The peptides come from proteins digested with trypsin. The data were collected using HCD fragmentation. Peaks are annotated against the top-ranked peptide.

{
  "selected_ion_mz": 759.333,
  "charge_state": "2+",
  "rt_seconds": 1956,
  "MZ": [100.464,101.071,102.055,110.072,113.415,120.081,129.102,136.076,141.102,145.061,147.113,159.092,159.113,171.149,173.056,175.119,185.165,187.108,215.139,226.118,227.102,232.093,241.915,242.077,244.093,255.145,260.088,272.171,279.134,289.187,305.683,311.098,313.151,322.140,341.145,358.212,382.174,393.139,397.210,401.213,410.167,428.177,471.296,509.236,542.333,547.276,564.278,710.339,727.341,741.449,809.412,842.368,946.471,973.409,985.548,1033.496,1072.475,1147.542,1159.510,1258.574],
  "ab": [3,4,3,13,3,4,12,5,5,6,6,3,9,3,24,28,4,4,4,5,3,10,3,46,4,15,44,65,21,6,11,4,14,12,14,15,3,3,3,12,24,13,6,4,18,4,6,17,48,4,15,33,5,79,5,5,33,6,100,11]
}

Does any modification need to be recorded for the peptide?
Modifications to report: none.

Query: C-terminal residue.
Arginine [R].

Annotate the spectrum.
175.119 = y1+ +R, 272.171 = y2+ +P, 401.213 = y3+ +E, 564.278 = y4+ +Y, 727.341 = y5+ +Y, 842.368 = y6+ +D, 973.409 = y7+ +M, 1072.475 = y8+ +V, 1159.510 = y9+ +S, 1258.574 = y10+ +V, 173.056 = b2+ +DG, 260.088 = b3+ +S, 255.145 = y2-NH3+, 242.077 = b3-H2O+, 341.145 = b4-H2O+, 428.177 = b5-H2O+, 145.061 = a2+, 232.093 = a3+, 159.113 = int SV-CO, 187.108 = int SV, 227.102 = int EP, 102.055 = immonium E, 136.076 = immonium Y

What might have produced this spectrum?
{"DGSVSVMDYYEPR": "99%"}

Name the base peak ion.
What appears at m/z 1159.510 is y9+, namely the last 9 residues (SVMDYYEPR), charge 1+.